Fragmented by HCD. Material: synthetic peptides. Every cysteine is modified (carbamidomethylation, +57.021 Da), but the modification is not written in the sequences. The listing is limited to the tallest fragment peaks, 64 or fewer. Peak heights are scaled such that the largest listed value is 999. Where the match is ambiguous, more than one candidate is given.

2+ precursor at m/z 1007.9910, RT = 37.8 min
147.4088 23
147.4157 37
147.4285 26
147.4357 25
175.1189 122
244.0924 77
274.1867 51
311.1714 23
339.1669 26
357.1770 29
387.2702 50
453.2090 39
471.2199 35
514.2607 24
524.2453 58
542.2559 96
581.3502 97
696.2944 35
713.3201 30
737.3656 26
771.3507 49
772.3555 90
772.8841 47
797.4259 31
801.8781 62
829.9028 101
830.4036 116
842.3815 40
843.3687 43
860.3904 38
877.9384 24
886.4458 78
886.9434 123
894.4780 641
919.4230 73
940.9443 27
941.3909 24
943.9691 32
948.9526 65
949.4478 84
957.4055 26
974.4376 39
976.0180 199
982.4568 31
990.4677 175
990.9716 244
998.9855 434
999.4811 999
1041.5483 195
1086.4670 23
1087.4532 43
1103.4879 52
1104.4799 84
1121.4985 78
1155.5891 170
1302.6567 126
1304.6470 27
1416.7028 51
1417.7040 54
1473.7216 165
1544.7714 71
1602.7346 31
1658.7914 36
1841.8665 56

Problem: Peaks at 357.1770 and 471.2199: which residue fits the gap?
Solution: Spacing 114.0429 -> asparagine (N), residue mass 114.0429.

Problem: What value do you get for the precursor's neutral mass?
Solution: Subtract 1.00728 from the m/z and multiply the result by 2: 2013.967 Da.

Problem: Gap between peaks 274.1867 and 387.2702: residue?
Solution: The residue mass of leucine or isoleucine (L/I) is 113.0841, which matches the gap of 113.0835.

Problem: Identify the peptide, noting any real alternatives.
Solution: ENLNAGNFNFPSEGHLVR, 99%

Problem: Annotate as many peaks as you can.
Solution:
  999.4811 prec-NH3++
  894.4780 y8
  998.9855 prec-H2O++
  1041.5483 y9
  1155.5891 y10
  1473.7216 y13
  1302.6567 y11
  886.9434 y16++ M+1
  175.1189 y1
  830.4036 y15++ M+1
  829.9028 y15++
  581.3502 y5
  542.2559 b5
  1104.4799 b10-NH3
  886.4458 y16++
  1121.4985 b10
  244.0924 b2
  1544.7714 y14
  524.2453 b5-H2O
  1417.7040 y12 M+1
  1103.4879 b10-H2O
  1416.7028 y12
  274.1867 y2
  387.2702 y3
  772.8841 y14++
  843.3687 b8-NH3
  842.3815 b8-H2O
  453.2090 b4-H2O
  974.4376 b9
  860.3904 b8
  1658.7914 y15
  696.2944 b7-NH3
  471.2199 b4
  797.4259 y7
  713.3201 b7
  357.1770 b3
  737.3656 y13++
  339.1669 b3-H2O
  957.4055 b9-NH3
  514.2607 a5
  877.9384 y16-NH3++